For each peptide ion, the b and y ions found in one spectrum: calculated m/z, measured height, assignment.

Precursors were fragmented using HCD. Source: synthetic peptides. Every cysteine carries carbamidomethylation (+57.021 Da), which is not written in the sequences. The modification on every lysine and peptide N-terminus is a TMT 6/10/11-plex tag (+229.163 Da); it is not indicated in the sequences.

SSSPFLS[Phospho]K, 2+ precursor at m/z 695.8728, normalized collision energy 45
317.202	78	b1
376.276	54	y1
404.234	80	b2
491.266	100	b3
588.319	5	b4
735.387	37	b5
848.472	10	b6

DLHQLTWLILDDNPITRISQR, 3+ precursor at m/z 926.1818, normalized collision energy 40
175.119	43	y1
345.197	70	b1
362.203	59	b4^2
390.210	12	y3
418.745	19	b5^2
458.281	39	b2
469.269	30	b6^2
485.793	23	y8^2
503.294	11	y4
542.815	100	y9^2
562.309	12	b7^2
595.340	54	b3
600.328	29	y10^2
618.851	9	b8^2
723.399	47	b4
836.483	20	b5
937.530	16	b6
970.579	10	y8
1027.573	11	y17^2
1084.622	15	y9
1091.603	14	y18^2
1123.610	11	b7
1160.132	9	y19^2
1199.649	10	y10

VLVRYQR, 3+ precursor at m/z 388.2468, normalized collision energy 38
175.119	60	y1
233.624	2	y3^2
303.178	17	y2
311.675	3	y4^2
329.239	100	b1
349.250	38	b4^2
361.209	6	y5^2
417.751	26	y6^2
430.781	5	b5^2
442.323	91	b2
466.241	46	y3
494.811	12	b6^2
541.391	17	b3
834.494	3	y6

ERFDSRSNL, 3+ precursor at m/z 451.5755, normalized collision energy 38
132.102	13	y1
246.145	2	y2
258.161	33	b2^2
331.695	4	b3^2
359.213	15	b1
389.208	100	b4^2
432.724	15	b5^2
489.278	5	y4
497.757	7	y8^2
510.775	3	b6^2
554.291	9	b7^2
576.310	42	y5
691.337	9	y6
777.409	2	b4
838.405	5	y7
864.441	2	b5

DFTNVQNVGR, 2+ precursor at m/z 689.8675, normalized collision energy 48
175.119	66	y1
232.140	21	y2
331.209	17	y3
345.197	99	b1
445.252	8	y4
492.266	44	b2
573.310	8	y5
593.313	39	b3
672.379	7	y6
707.356	100	b4
786.422	5	y7
806.425	21	b5
887.469	4	y8
934.483	5	b6
1034.538	11	y9